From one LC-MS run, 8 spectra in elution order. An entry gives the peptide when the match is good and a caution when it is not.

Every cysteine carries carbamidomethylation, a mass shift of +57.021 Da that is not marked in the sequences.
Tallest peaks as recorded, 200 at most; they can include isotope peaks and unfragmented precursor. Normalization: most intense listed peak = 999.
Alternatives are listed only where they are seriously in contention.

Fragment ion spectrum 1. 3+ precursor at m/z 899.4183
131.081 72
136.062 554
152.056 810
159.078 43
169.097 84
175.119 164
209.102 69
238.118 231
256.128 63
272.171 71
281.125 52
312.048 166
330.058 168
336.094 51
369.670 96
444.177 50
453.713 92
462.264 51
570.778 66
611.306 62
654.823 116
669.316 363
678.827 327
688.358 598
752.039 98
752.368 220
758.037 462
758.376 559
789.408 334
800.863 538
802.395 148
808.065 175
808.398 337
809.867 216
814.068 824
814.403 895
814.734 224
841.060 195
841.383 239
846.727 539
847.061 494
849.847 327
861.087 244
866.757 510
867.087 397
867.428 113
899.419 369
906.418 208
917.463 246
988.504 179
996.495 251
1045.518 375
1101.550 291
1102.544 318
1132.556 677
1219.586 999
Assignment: SAPAS[+79.9663]PNHAGVLSAHSSGAQTPESLSR
ID confidence: good
Alternatives: S[+79.9663]APASPNHAGVLSAHSSGAQTPESLSR, speculative
The peaks do not settle the modification site.
Protein match: Forkhead box protein K2 (FOXK2, Q01167)
Labelled peaks for the first candidate:
y(12) 1219.59
y(11) 1132.56
y(6) 688.36
y(25)³⁺ 846.73
precursor-H3PO4³⁺ 866.76
y(25)³⁺ isotope 847.06
precursor-H3PO4³⁺ isotope 867.09
y(10) 1045.52
precursor³⁺ 899.42
y(7) 789.41
y(13)²⁺ 678.83
y(20)²⁺ 996.50
y(8) 917.46
b(3)-H2O 238.12
y(9) 988.50
y(1) 175.12
precursor-H3PO4³⁺ 2nd isotope 867.43
a(2) 131.08
b(3) 256.13
y(4) 462.26
PAS[+79.9663] internal 336.09
b(2) 159.08

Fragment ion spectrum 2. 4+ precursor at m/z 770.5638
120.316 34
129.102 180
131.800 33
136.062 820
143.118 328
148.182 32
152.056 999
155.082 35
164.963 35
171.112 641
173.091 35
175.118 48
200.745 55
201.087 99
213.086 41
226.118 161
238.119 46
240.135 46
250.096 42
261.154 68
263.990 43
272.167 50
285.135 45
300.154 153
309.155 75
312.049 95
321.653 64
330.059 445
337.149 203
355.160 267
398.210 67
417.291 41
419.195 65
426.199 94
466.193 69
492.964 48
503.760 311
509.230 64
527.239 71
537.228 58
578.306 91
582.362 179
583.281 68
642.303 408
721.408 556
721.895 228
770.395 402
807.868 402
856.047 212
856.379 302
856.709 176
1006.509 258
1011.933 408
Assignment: VAEPGAEATSS[+79.9663]TGEES[+79.9663]GSEHPPAVPM[+15.9949]HNK
ID confidence: speculative
Alternatives: VAEPGAEATS[+79.9663]STGEES[+79.9663]GSEHPPAVPM[+15.9949]HNK, speculative; VAEPGAEATSS[+79.9663]TGEESGS[+79.9663]EHPPAVPM[+15.9949]HNK, speculative; VAEPGAEATS[+79.9663]STGEESGS[+79.9663]EHPPAVPM[+15.9949]HNK, speculative
The peaks do not settle the modification site.
Labelled peaks for the first candidate:
b(2) 171.11
y(5) 642.30
y(15)-H3PO4²⁺ 807.87
a(2) 143.12
y(9)²⁺ 503.76
AEPG internal 355.16
y(9) 1006.51
y(1)-H2O 129.10
PGA internal 226.12
b(3) 300.15
PGAEA internal 426.20
y(5)-CH4SO 578.31
y(4)-H2O 527.24
y(2) 261.15
y(3) 398.21
y(5)²⁺ 321.65

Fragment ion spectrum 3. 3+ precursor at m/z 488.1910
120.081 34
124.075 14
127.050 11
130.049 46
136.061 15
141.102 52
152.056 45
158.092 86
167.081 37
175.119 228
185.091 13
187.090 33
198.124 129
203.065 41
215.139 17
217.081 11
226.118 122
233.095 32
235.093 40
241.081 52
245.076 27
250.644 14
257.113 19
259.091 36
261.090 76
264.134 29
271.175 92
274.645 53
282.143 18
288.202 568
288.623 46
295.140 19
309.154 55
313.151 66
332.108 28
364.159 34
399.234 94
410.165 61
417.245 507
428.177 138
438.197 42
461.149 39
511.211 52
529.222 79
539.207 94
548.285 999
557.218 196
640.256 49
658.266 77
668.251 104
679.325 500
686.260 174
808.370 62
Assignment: GS[+79.9663]VSDEEMMELR
ID confidence: fair
Alternatives: GSVS[+79.9663]DEEMMELR, speculative
The peaks do not settle the modification site.
Protein match: Plastin-2 (LCP1, P13796)
Labelled peaks for the first candidate:
y(4) 548.29
y(2) 288.20
y(3) 417.25
y(5) 679.33
y(1) 175.12
b(6)-H3PO4 557.22
b(7)-H3PO4 686.26
b(5)-H3PO4 428.18
b(3)-H3PO4 226.12
y(3)-H2O 399.23
y(2)-NH3 271.18
y(1)-NH3 158.09
EM internal 261.09
b(4)-H3PO4 313.15
y(6) 808.37
y(4)²⁺ 274.65
EE-H2O internal 241.08
SD internal 203.07
SDEE internal 461.15
EE internal 259.09
EM-CO internal 233.10
SDE internal 332.11
DE internal 245.08
b(2)-H3PO4 127.05
DE-CO internal 217.08

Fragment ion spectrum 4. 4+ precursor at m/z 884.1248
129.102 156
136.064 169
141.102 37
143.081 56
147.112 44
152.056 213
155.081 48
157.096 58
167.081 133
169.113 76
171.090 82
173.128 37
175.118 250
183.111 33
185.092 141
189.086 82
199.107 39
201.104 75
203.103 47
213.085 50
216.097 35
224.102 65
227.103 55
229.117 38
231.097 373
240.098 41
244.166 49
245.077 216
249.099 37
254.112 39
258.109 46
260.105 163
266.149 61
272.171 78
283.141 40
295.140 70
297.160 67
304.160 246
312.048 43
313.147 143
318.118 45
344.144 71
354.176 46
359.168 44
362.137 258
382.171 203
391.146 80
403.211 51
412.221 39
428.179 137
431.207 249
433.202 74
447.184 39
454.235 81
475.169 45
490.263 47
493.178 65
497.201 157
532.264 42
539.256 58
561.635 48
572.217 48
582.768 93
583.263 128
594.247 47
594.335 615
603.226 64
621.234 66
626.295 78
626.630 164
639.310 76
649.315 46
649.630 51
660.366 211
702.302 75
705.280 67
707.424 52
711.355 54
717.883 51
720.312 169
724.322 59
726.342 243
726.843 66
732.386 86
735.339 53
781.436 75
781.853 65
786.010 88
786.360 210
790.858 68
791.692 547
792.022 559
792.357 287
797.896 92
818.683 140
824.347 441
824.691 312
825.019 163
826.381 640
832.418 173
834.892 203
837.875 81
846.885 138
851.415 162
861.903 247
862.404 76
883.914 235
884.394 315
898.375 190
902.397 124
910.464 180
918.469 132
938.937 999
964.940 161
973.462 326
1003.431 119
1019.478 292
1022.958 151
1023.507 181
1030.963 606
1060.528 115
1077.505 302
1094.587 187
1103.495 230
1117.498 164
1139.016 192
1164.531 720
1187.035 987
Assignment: TEMMQVDEVPSQDS[+79.9663]PGAAESSISGGMGDKVEER
ID confidence: firm
Alternatives: n/a
Protein match: Zinc finger and BTB domain-containing protein 16 (ZBTB16, Q05516)
Labelled peaks:
y(19)²⁺ 938.94
y(24)-H3PO4²⁺ 1187.04
y(11) 1164.53
y(16)²⁺ 826.38
y(21)-H3PO4²⁺ 1030.96
y(24)³⁺ 824.35
b(2) 231.10
y(10) 1077.51
b(3) 362.14
y(1) 175.12
y(17)²⁺ 861.90
y(2) 304.16
y(14)²⁺ 726.34
DE internal 245.08
y(5) 660.37
y(7) 832.42
b(6) 720.31
y(19)³⁺ isotope 626.63
MQ internal 260.11
PSQ internal 313.15
PS internal 185.09
PSQD internal 428.18
PS-H2O internal 167.08
y(11)²⁺ 582.77
MMQ internal 391.15
y(19)³⁺ 626.30
y(12)²⁺ 639.31
y(17)²⁺ isotope 862.40
b(6)-H2O 702.30
y(3) 433.20
VDE internal 344.14
PSQ-H2O internal 295.14
y(15)²⁺ 790.86
y(14)²⁺ isotope 726.84
b(5) 621.23
b(4) 493.18
y(15)-H2O²⁺ 781.85
b(5)-H2O 603.23
y(10)²⁺ 539.26
PS-CO internal 157.10
AA internal 143.08
b(2)-H2O 213.09
PG internal 155.08
a(2) 203.10
b(4)-H2O 475.17
VPSQ internal 412.22
EV internal 229.12
SQ internal 216.10

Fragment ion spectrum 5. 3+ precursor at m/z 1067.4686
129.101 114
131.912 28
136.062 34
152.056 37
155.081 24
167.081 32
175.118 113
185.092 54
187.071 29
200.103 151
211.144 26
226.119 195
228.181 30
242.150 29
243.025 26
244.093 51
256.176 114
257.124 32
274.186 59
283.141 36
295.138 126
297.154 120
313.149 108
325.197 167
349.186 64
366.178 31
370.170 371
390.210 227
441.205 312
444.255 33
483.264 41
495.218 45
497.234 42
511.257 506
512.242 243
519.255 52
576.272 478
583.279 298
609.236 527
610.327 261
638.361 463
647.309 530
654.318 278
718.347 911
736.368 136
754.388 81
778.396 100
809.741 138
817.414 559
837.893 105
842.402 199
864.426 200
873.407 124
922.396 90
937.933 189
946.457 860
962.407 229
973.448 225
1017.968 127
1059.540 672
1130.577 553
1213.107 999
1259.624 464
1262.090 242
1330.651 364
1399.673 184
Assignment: RVS[+79.9663]GEPQQSGDGSLS[+79.9663]PQAEAIEVAAGESAGR
ID confidence: fair
Alternatives: RVS[+79.9663]GEPQQSGDGS[+79.9663]LSPQAEAIEVAAGESAGR, speculative; RVS[+79.9663]GEPQQS[+79.9663]GDGSLSPQAEAIEVAAGESAGR, speculative
The peaks do not settle the modification site.
Protein match: Chloride intracellular channel protein 6 (CLIC6, Q96NY7)
Labelled peaks for the first candidate:
y(8) 718.35
y(10) 946.46
y(11) 1059.54
y(9) 817.41
y(12) 1130.58
y(7) 647.31
b(5) 609.24
b(5)-H3PO4 511.26
y(6) 576.27
y(13) 1259.62
y(14) 1330.65
PQQS internal 441.21
b(8) 962.41
y(4) 390.21
b(8)-H3PO4 864.43
PQ internal 226.12
b(3)-H3PO4 325.20
QA internal 200.10
b(7)-H3PO4 736.37
PQA internal 297.15
b(2) 256.18
y(1) 175.12
b(18)-H3PO4²⁺ 922.40
y(5) 519.26
PQAEA internal 497.23
QQ internal 257.12
a(2) 228.18
GE internal 187.07
VAA internal 242.15

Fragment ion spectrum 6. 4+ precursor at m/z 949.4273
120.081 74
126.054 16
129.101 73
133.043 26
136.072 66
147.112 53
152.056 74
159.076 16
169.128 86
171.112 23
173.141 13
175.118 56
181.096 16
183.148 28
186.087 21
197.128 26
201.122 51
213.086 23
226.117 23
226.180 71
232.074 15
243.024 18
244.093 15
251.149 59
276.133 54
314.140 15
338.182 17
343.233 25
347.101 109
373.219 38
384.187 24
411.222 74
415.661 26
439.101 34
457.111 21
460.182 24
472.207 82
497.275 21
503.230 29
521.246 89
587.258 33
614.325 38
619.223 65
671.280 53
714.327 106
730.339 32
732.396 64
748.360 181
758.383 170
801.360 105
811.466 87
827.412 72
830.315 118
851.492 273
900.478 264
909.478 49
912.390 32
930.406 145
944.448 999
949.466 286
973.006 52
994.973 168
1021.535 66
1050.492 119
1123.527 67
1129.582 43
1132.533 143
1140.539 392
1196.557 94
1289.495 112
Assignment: LHSS[+79.9663]NPNLCADIEFQTPPSHLTDPLESSTDYTK
ID confidence: good
Alternatives: LHS[+79.9663]SNPNLCADIEFQTPPSHLTDPLESSTDYTK, speculative
The peaks do not settle the modification site.
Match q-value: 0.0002
Protein match: Oxysterol-binding protein-related protein 6 (OSBPL6, Q9BZF3)
Labelled peaks for the first candidate:
y(17)²⁺ 944.45
y(10) 1140.54
y(18)²⁺ 994.97
y(8) 930.41
y(20)²⁺ 1132.53
y(19)-NH3²⁺ 1050.49
b(7) 830.32
b(11) 1289.50
CAD internal 347.10
y(6) 714.33
y(7) 801.36
b(5)-H3PO4 521.25
b(8)²⁺ 472.21
F immonium 120.08
y(3) 411.22
y(1)-H2O 129.10
b(5) 619.22
b(2) 251.15
FQ internal 276.13
PNLCAD internal 671.28
y(1) 147.11
y(8)-H2O 912.39
b(9)-H3PO4²⁺ 503.23
b(7)²⁺ 415.66
C(cam) immonium 133.04
LCAD internal 460.18
DP internal 213.09
b(3) 338.18
CA internal 232.07

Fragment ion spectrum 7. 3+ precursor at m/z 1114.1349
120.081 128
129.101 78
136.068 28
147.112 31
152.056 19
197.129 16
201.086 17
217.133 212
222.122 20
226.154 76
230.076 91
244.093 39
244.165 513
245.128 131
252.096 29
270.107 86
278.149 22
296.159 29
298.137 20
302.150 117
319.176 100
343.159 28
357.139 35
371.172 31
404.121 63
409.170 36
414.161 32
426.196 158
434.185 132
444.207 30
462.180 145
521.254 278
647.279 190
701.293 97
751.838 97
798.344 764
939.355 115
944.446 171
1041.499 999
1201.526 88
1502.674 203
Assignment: [+42.0106]-ASSSGSS[+79.9663]PRPAPDENEFPFGCPPTVCQDPK
ID confidence: tentative
Alternatives: [+42.0106]-ASS[+79.9663]SGSSPRPAPDENEFPFGCPPTVCQDPK, speculative; [+42.0106]-ASSSGS[+79.9663]SPRPAPDENEFPFGCPPTVCQDPK, speculative; [+42.0106]-ASSS[+79.9663]GSSPRPAPDENEFPFGCPPTVCQDPK, speculative
The peaks do not settle the modification site.
Protein match: TNF receptor-associated factor 1 (TRAF1, Q13077)
Labelled peaks for the first candidate:
y(9) 1041.50
y(2) 244.17
y(9)²⁺ 521.25
FP-CO internal 217.13
y(13) 1502.67
y(5) 647.28
y(8) 944.45
PFGC internal 462.18
FP internal 245.13
F immonium 120.08
PFG internal 302.15
b(9) 939.36
y(13)²⁺ 751.84
PTVCQD internal 701.29
y(10) 1201.53
b(3)-H2O 270.11
y(1)-H2O 129.10
y(2)-H2O 226.15
CQD internal 404.12
EN internal 244.09
b(4)-H2O 357.14
b(5)-H2O 414.16
y(1) 147.11
PPT internal 296.16
PPT-H2O internal 278.15
b(2) 201.09

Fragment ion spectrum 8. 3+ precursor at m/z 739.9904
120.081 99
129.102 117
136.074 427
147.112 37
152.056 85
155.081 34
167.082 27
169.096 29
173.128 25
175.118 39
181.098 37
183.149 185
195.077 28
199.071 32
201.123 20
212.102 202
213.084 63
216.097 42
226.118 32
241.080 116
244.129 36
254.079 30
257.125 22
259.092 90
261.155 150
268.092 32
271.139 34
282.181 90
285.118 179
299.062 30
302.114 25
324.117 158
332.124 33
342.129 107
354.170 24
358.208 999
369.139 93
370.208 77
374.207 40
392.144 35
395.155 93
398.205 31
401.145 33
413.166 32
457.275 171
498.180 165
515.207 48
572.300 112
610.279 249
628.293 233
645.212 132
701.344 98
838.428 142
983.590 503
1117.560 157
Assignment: QQEELPIYS[+79.9663]SDFEDVPNK
ID confidence: tentative
Alternatives: QQEELPIYSS[+79.9663]DFEDVPNK, tentative; QQEELPIY[+79.9663]SSDFEDVPNK, speculative
The peaks do not settle the modification site.
Protein match: Histone-lysine N-methyltransferase SETD2 (SETD2, Q9BYW2)
Labelled peaks for the first candidate:
y(3) 358.21
Y immonium 136.07
b(5)-H2O 610.28
b(5) 628.29
PN internal 212.10
y(4) 457.28
b(4)-NH3 498.18
y(2) 261.16
b(7) 838.43
y(1)-H2O 129.10
EE-H2O internal 241.08
y(5) 572.30
F immonium 120.08
y(6) 701.34
b(3)-NH3 369.14
EE internal 259.09
b(4) 515.21
PIY internal 374.21
y(1) 147.11
y(2)-NH3 244.13
DFE internal 392.14
b(2) 257.13

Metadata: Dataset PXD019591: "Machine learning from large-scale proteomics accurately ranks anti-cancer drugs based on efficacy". Sample: Homo sapiens. Recorded for this sample: material: cancer cell line. The proteins underwent trypsin digestion. Spectrometer: Q Exactive Plus.